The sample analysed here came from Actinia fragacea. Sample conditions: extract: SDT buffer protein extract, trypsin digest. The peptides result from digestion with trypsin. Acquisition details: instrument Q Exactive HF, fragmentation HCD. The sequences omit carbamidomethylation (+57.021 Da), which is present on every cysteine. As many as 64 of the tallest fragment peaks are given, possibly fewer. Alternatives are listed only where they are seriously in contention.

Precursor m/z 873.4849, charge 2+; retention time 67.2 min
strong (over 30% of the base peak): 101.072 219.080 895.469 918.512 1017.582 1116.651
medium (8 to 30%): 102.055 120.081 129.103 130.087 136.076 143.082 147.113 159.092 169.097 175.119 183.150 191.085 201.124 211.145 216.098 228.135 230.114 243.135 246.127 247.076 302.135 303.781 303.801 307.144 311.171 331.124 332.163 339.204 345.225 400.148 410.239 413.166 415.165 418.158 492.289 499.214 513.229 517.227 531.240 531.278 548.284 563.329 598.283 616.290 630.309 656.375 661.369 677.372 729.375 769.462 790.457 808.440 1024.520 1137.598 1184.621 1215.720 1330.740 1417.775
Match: ISQSDVVVQLNAFAVR (99%)
Elemental formula: C77H128N22O24
Calculated monoisotopic mass: 1744.9472 Da
Backbone bonds with an ion: 13 of 15
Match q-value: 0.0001
Neutral mass: 1744.955 Da
Peptide ends: one end was not made by the enzyme
Interpreted peaks: y9 at 1017.582; y10 at 1116.651; y8 at 918.512; immonium Q at 101.072; y7 at 790.457; y11 at 1215.720; y13 at 1417.775; int(SQ) at 216.098; y6 at 677.372; y1 at 175.119; immonium F at 120.081; y12 at 1330.740; int(SQSD) at 418.158; int(SDV) at 302.135; b2 at 201.124; y3 at 345.225; b6 at 630.309; b5 at 531.240; b5-H2O at 513.229; b3-H2O at 311.171; int(VQ) at 228.135; y4 at 492.289; int(QSD) at 331.124; y5 at 563.329; b7 at 729.375